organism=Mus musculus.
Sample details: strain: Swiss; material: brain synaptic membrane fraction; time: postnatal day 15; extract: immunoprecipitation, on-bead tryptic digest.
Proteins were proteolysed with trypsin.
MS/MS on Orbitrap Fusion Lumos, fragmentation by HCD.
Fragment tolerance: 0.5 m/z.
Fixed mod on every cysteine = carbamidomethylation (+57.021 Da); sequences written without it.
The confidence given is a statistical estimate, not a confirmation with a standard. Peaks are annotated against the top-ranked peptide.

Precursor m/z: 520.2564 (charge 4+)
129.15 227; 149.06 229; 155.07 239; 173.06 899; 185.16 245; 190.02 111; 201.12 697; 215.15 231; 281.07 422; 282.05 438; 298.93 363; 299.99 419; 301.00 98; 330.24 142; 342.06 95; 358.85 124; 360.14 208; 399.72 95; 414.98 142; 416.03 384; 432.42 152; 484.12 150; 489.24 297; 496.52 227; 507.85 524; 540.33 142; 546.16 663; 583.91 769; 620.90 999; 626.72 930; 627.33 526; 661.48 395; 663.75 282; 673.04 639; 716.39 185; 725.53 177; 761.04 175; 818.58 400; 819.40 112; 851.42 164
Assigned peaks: 173.06 is a2, 201.12 is b2, 215.15 is y2-NH3, 330.24 is b3, 358.85 is y6^2, 360.14 is y3, 414.98 is b8^2, 432.42 is y7^2, 484.12 is y12^3, 489.24 is y4, 507.85 is y13^3, 546.16 is y14^3, 583.91 is y15^3, 626.72 is y16^3, 661.48 is y11^2, 716.39 is y6, 725.53 is y12^2, 761.04 is y13^2, 818.58 is y14^2
Best match: AEEIDAKAEEEFNIEKGR (prob. 99%)
Error: +0.1 ppm; Precursor neutral mass: 2076.996 Da; Residues the ladder does not order: A1-E2, N13-I14, K16-R18